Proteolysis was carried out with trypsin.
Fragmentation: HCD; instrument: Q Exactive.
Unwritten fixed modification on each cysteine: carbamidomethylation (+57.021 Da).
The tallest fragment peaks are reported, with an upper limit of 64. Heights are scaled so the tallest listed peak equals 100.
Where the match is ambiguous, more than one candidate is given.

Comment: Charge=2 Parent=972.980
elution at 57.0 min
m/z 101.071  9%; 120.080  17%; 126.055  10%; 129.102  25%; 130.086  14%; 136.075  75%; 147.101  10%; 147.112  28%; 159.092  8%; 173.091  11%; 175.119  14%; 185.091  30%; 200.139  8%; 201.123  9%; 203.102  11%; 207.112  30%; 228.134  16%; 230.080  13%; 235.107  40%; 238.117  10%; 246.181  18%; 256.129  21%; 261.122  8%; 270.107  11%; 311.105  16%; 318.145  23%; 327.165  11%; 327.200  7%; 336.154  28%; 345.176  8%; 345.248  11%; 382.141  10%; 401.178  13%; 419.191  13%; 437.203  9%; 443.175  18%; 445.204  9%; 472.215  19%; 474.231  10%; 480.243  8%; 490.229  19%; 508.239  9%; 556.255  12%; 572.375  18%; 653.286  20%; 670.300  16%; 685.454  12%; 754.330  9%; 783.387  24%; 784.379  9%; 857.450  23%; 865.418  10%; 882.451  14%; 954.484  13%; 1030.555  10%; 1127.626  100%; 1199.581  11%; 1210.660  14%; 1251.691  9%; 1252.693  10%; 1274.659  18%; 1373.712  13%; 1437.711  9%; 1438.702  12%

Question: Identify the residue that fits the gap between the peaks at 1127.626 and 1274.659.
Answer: Taking the difference yields 147.033, in agreement with methionine (M) with oxidation, residue mass 147.035.

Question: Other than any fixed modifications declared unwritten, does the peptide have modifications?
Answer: Yes. On the peptide: oxidation on M7.

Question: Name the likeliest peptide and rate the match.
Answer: YATTAYM(+15.99)PSEEINLVVK 99%

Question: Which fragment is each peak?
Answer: 129.10 y1-H2O | 130.09 y1-NH3 | 136.08 immonium Y | 147.11 y1 | 173.09 int(AT) | 185.09 int(PS) | 200.14 int(IN-CO) | 203.10 int(TT) | 207.11 a2 | 228.13 int(IN) | 235.11 b2 | 246.18 y2 | 311.11 int(YM(+15.99)) | 318.15 b3-H2O | 327.20 int(NLV) | 336.15 b3 | 345.18 int(ATTA) | 345.25 y3 | 382.14 int(AYM(+15.99)) | 419.19 b4-H2O | 437.20 b4 | 443.18 int(PSEE) | 480.24 a5 | 490.23 b5-H2O | 508.24 b5 | 572.38 y5 | 653.29 b6-H2O | 670.30 int(PSEEIN) | 685.45 y6 | 882.45 y16-H2O²⁺ | 1127.63 y10 | 1210.66 y11-CH4SO | 1274.66 y11